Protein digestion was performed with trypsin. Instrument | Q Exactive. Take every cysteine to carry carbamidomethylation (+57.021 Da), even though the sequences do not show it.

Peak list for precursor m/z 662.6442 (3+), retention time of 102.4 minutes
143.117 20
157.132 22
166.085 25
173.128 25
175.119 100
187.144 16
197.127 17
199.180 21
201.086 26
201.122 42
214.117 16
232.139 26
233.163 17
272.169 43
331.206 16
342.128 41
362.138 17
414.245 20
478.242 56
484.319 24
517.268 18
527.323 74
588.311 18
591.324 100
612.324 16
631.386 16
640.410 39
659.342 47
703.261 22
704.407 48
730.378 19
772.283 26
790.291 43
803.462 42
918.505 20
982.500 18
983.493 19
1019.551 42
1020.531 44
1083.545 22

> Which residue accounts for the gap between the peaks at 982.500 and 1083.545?
A gap of 101.045 fits threonine (T), residue mass 101.048.

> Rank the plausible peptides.
VM[+15.9949]DPEDSITDYLLM[+15.9949]VGR
Assignment confidence: high, 99%

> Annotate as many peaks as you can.
175.119 -> y(1), 591.324 -> y(5), 478.242 -> y(4), 704.407 -> y(6), 790.291 -> b(7), 1019.551 -> y(9)-CH4SO, 342.128 -> int. DPE, 640.410 -> y(6)-CH4SO, 772.283 -> b(7)-H2O, 232.139 -> y(2), 703.261 -> b(6), 1083.545 -> y(9), 918.505 -> y(8)-CH4SO, 414.245 -> y(4)-CH4SO, 982.500 -> y(8), 362.138 -> b(3), 331.206 -> y(3)

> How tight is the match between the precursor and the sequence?
A theoretical m/z of 662.6447 puts the error at -0.7 ppm.

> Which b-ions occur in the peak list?
b3, b6 and b7.